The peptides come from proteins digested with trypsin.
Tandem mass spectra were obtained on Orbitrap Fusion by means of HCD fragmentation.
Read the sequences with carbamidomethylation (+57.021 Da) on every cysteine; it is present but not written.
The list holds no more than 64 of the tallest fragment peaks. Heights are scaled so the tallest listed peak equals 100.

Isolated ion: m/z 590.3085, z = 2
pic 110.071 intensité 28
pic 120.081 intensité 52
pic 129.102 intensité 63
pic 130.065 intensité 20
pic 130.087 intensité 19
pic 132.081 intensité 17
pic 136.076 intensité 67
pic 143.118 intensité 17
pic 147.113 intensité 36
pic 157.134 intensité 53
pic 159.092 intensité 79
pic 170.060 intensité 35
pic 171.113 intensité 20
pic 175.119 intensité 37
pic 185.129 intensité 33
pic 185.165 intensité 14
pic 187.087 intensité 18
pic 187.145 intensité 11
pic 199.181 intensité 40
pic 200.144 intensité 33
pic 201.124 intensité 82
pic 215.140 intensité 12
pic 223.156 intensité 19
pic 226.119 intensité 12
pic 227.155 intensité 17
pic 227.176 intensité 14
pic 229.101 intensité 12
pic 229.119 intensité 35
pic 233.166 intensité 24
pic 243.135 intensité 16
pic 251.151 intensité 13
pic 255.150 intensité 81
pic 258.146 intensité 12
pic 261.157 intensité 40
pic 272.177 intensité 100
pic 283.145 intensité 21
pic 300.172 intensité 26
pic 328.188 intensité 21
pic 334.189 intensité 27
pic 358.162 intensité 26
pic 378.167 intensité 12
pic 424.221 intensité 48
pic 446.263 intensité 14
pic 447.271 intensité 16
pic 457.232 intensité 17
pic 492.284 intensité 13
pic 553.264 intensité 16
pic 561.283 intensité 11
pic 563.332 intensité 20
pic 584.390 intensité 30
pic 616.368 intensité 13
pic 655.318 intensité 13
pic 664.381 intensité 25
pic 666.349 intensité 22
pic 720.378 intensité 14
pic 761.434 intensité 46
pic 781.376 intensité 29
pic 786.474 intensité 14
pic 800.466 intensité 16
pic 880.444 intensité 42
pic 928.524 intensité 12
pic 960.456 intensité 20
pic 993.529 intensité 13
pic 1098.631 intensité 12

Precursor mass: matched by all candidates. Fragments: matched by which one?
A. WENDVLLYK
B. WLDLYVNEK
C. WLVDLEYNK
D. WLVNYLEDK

Choice C, WLVDLEYNK. Matches (b and y ions) = 2 for A, 4 for B, 9 for C and 5 for D.

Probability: 0.99
Peaks accounted for: {"y1-H2O": 129.102, "y1-NH3": 130.087, "Imm-Y": 136.076, "y1": 147.113, "Imm-W": 159.092, "y2": 261.157, "a2": 272.177, "b2": 300.172, "int(LVD)": 328.188, "int(DLE)": 358.162, "y3": 424.221, "int(VDLE)": 457.232, "y4": 553.264, "y5": 666.349, "y6": 781.376, "y7": 880.444, "y8": 993.529}